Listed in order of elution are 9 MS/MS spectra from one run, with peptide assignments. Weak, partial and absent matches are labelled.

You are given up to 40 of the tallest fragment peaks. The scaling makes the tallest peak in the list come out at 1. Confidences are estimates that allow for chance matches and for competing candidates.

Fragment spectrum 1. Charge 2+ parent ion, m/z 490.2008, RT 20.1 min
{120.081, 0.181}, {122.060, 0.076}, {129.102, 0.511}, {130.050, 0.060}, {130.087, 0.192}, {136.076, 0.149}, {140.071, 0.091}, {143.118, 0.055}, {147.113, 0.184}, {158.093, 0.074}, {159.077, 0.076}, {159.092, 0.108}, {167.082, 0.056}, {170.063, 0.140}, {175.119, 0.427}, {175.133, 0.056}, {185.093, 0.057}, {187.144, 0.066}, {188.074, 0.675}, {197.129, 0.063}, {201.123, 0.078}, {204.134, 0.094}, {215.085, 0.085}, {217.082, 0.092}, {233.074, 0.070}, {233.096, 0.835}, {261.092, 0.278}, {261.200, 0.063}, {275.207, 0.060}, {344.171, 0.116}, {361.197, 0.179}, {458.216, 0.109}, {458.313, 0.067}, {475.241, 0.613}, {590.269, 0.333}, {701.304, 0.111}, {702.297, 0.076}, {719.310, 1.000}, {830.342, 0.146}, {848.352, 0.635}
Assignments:
m/z 175.119: y1 +R
m/z 361.197: y2 +W
m/z 475.241: y3 +N
m/z 590.269: y4 +D
m/z 719.310: y5 +E
m/z 848.352: y6 +E
m/z 261.092: b2 +ME
m/z 158.093: y1-NH3
m/z 344.171: y2-NH3
m/z 458.216: y3-NH3
m/z 701.304: y5-H2O
m/z 830.342: y6-H2O
m/z 233.096: a2
m/z 159.092: immonium W
Top candidate: MEEDNWR (prob. 99%)
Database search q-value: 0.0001; Source protein: Succinate dehydrogenase [ubiquinone] flavoprotein subunit, mitochondrial (Sdha, Q8K2B3); Residues: 114-120; Neutral mass: 978.387 Da; Residues the ladder does not order: none

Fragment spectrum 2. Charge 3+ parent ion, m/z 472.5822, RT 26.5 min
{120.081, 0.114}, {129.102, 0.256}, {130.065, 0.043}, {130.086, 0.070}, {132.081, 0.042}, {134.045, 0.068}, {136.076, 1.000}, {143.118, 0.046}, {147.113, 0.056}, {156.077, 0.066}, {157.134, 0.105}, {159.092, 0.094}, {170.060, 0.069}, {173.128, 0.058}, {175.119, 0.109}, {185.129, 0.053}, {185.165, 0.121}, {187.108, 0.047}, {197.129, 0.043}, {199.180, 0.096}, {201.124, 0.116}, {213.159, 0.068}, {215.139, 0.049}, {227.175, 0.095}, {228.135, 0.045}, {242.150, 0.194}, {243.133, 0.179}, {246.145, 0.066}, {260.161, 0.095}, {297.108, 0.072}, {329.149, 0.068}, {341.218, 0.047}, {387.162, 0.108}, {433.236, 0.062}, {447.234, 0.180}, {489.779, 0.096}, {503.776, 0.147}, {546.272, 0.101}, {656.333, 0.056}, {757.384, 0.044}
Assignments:
m/z 175.119: y1 +R
m/z 546.272: y4 +SHF
m/z 656.333: b5
m/z 757.384: b6 +T
m/z 120.081: immonium F
Top candidate: RQIEETLSHFR (prob. 50%) or anything else (prob. 50%)
Neutral mass: 1414.725 Da

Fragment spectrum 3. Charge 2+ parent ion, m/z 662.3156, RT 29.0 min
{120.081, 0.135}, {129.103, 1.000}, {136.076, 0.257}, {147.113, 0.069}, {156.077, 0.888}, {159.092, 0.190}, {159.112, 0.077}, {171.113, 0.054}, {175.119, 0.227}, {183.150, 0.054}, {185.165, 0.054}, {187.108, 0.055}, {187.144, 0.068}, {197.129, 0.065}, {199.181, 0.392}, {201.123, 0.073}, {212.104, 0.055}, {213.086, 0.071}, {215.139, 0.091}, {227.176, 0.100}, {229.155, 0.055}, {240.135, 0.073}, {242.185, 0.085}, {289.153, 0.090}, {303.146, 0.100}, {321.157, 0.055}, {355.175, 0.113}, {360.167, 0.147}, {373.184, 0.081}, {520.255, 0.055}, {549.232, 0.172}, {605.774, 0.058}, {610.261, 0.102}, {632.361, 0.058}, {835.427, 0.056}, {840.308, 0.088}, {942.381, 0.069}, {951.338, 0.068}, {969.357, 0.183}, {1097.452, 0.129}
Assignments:
m/z 156.077: y1 +H
m/z 303.146: y2 +F
m/z 360.167: y3 +G
m/z 610.261: y5 +SY
m/z 840.308: y7 +DD
m/z 969.357: y8 +E
m/z 1097.452: y9 +K
m/z 549.232: y9(2+)
m/z 605.774: y10(2+) +L
m/z 227.176: b2 +LL
m/z 951.338: y8-H2O
m/z 199.181: a2
m/z 242.185: int. LK
m/z 120.081: immonium F
m/z 136.076: immonium Y
Top candidate: LLKEDDSYGFH (prob. 99%)
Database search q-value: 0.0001; Source protein: Na(+)/H(+) exchange regulatory cofactor NHE-RF3 (Pdzk1, Q9JIL4); Residues: 381-391; Neutral mass: 1322.617 Da; Residues the ladder does not order: S7-Y8

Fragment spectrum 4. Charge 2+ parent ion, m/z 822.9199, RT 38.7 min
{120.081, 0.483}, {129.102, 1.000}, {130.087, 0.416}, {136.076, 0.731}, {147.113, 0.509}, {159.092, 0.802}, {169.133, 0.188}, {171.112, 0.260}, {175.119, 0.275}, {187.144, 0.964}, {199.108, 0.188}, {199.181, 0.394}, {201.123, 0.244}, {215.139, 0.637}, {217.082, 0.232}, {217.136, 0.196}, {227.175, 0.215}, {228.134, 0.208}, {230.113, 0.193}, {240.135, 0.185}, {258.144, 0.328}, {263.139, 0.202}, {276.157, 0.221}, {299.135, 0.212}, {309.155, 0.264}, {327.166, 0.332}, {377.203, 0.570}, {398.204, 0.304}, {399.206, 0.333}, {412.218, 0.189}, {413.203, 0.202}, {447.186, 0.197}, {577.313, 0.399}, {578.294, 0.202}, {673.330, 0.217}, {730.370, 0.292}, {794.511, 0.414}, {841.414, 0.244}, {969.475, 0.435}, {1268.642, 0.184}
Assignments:
m/z 147.113: y1 +K
m/z 276.157: y2 +E
m/z 377.203: y3 +T
m/z 841.414: b7
m/z 969.475: b8 +Q
m/z 1268.642: b10 +WI
m/z 129.102: y1-H2O
m/z 130.087: y1-NH3
m/z 258.144: y2-H2O
m/z 159.092: immonium W
Top candidate: REANELQQWITEK (prob. 90%)
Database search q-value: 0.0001; Source protein: Spectrin alpha chain, non-erythrocytic 1 (Sptan1, P16546); Residues: 1098-1110; Neutral mass: 1643.825 Da; Residues the ladder does not order: R1-Q7, W9-I10

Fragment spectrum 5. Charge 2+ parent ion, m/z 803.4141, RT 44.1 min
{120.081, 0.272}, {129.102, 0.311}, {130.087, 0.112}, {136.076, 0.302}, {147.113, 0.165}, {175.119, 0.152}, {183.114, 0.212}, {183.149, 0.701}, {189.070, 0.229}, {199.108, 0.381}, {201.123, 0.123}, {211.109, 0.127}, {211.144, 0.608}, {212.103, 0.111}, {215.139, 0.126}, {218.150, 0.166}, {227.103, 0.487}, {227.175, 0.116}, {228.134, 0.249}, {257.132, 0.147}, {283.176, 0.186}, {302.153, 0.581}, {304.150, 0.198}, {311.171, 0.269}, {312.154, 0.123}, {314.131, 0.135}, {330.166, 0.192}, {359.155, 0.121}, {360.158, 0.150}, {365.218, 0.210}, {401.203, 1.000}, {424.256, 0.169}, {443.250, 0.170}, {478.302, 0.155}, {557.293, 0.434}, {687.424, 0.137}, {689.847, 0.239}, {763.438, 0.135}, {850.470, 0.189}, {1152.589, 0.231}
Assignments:
m/z 147.113: y1 +K
m/z 218.150: y2 +A
m/z 365.218: y3 +F
m/z 478.302: y4 +I
m/z 763.438: y7 +GLD
m/z 850.470: y8 +S
m/z 1152.589: y11 +SNT
m/z 689.847: y13(2+) +PE
m/z 228.134: b2 +LN
m/z 129.102: y1-H2O
m/z 130.087: y1-NH3
m/z 201.123: y2-NH3
m/z 211.109: b2-NH3
m/z 120.081: immonium F
Top candidate: LNPESNTSGLDIFAK (prob. 90%)
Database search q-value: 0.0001; Source protein: Chloride intracellular channel protein 1 (Clic1, Q9Z1Q5); Residues: 99-113; Neutral mass: 1604.814 Da; Residues the ladder does not order: L1-N2, P3-E4, S5-T7, G9-D11

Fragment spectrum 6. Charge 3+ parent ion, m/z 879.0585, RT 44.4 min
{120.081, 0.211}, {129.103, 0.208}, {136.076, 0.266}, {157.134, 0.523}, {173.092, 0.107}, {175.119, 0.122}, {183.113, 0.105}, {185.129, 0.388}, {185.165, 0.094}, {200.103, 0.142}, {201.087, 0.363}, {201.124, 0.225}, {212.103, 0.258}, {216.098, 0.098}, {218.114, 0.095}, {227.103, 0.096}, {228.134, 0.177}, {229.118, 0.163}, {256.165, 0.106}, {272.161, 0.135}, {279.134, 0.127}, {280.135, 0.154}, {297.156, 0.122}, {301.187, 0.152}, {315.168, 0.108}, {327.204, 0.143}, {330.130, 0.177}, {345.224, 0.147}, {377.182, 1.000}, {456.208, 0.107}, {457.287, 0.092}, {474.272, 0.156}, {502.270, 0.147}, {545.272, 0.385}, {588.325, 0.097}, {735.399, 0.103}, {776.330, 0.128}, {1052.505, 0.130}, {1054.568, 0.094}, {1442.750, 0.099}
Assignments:
m/z 301.187: y3 +PGK
m/z 457.287: y4 +R
m/z 588.325: y5 +M
m/z 735.399: y6 +F
m/z 1052.505: y9 +GEM
m/z 776.330: y14(2+)
m/z 185.129: b2 +AL
m/z 256.165: b3 +A
m/z 129.103: y1-H2O
m/z 157.134: a2
m/z 330.130: int. AEE
m/z 120.081: immonium F
Top candidate: ALAEEVEVQDGPN(deam)DDGEMFMRPGK (prob. 80%) or anything else (prob. 20%)
Neutral mass: 2634.154 Da

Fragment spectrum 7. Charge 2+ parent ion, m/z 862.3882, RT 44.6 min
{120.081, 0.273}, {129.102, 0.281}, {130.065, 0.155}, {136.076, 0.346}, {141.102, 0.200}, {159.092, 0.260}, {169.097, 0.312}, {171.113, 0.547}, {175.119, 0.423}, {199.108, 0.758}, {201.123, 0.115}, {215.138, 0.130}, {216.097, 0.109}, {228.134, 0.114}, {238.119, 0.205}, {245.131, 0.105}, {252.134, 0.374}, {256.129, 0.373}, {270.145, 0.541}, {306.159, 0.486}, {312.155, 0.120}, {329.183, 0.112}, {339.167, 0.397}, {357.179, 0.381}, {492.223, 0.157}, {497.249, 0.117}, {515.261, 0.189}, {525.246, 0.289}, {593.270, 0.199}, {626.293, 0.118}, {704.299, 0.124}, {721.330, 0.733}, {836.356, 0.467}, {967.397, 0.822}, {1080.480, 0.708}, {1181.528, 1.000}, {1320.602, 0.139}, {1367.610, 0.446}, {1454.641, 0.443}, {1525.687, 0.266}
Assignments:
m/z 175.119: y1 +R
m/z 306.159: y2 +M
m/z 492.223: y4 +GE
m/z 593.270: y5 +T
m/z 721.330: y6 +Q
m/z 836.356: y7 +D
m/z 967.397: y8 +M
m/z 1080.480: y9 +L
m/z 1181.528: y10 +T
m/z 1367.610: y11 +W
m/z 1454.641: y12 +S
m/z 1525.687: y13 +A
m/z 199.108: b2 +TP
m/z 270.145: b3 +A
m/z 357.179: b4 +S
m/z 704.299: y6-NH3
m/z 252.134: b3-H2O
m/z 339.167: b4-H2O
m/z 525.246: b5-H2O
m/z 626.293: b6-H2O
m/z 171.113: a2
m/z 329.183: a4
m/z 141.102: int. PA-CO
m/z 169.097: int. PA
m/z 215.138: int. TL
m/z 238.119: int. PAS-H2O
m/z 245.131: int. LM
m/z 256.129: int. PAS
m/z 159.092: immonium W
Top candidate: TPASWTLMDQTGEMR (prob. 90%)
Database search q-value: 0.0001; Source protein: Glycine N-acyltransferase (Glyat, Q91XE0); Residues: 215-229; Neutral mass: 1722.762 Da; Residues the ladder does not order: T1-P2, G12-E13

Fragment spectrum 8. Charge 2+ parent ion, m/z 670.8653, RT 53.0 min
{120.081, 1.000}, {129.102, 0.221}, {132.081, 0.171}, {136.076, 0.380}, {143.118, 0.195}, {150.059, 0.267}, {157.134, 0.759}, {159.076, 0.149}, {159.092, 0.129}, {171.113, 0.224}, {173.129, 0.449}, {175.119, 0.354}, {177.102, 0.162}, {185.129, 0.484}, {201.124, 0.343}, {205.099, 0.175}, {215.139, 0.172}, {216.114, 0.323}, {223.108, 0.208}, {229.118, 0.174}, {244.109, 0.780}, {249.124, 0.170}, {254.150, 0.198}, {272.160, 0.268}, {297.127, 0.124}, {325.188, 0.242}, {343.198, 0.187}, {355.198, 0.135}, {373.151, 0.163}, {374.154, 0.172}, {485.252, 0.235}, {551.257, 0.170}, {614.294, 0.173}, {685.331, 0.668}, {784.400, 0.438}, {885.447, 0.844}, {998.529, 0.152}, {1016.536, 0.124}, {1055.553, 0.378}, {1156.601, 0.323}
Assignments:
m/z 175.119: y1 +R
m/z 485.252: y3 +YF
m/z 614.294: y4 +E
m/z 685.331: y5 +A
m/z 784.400: y6 +V
m/z 885.447: y7 +T
m/z 998.529: y8 +L
m/z 1055.553: y9 +G
m/z 1156.601: y10 +T
m/z 185.129: b2 +AL
m/z 343.198: b4 +TG
m/z 325.188: b4-H2O
m/z 157.134: a2
m/z 143.118: int. GL-CO
m/z 159.076: int. TG
m/z 171.113: int. GL
m/z 173.129: int. TV-CO
m/z 201.124: int. TV
m/z 215.139: int. LT
m/z 254.150: int. LTG-H2O
m/z 272.160: int. LTG
m/z 120.081: immonium F
m/z 136.076: immonium Y
Top candidate: ALTGLTVAEYFR (prob. 99%)
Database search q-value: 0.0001; Source protein: ATP synthase F(1) complex catalytic subunit beta, mitochondrial (Atp5f1b, P56480); Residues: 283-294; Neutral mass: 1339.716 Da; Residues the ladder does not order: A1-L2, Y10-F11

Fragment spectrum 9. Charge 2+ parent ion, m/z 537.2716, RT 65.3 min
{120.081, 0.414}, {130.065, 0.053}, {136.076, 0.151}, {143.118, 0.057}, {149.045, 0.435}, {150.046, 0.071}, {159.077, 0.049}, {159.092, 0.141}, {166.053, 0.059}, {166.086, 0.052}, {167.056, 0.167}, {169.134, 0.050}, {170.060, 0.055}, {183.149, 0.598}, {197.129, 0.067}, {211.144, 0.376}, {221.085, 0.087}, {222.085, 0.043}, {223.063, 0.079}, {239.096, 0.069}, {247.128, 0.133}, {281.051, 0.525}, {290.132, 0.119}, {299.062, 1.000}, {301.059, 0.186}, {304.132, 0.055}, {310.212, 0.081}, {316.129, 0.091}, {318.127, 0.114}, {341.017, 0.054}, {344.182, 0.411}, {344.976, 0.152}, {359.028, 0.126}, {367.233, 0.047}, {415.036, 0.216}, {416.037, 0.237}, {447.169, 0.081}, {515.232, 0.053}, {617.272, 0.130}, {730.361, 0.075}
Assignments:
m/z 247.128: y2 +LD
m/z 344.182: y3 +P
m/z 318.127: b2 +MW
m/z 447.169: b3 +E
m/z 617.272: b5 +LG
m/z 730.361: b6 +I
m/z 290.132: a2
m/z 159.092: immonium W
Top candidate: MWELGIPLD (prob. 99%)
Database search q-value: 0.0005; Source protein: Hydroxyproline dehydrogenase (Prodh2, Q8VCZ9); Residues: 372-380; Neutral mass: 1072.529 Da; Residues the ladder does not order: M1-W2, L4-G5, L8-D9

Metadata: The biological material was derived from Mus musculus. Experimental condition: material: kidney mitochondrial membranes; genotype: Ndufs4 knockout (-/-); health: Leigh syndrome model; time: age 4-5 weeks. The digest was prepared with trypsin. Mass spectrometer Q Exactive HF, fragmentation HCD.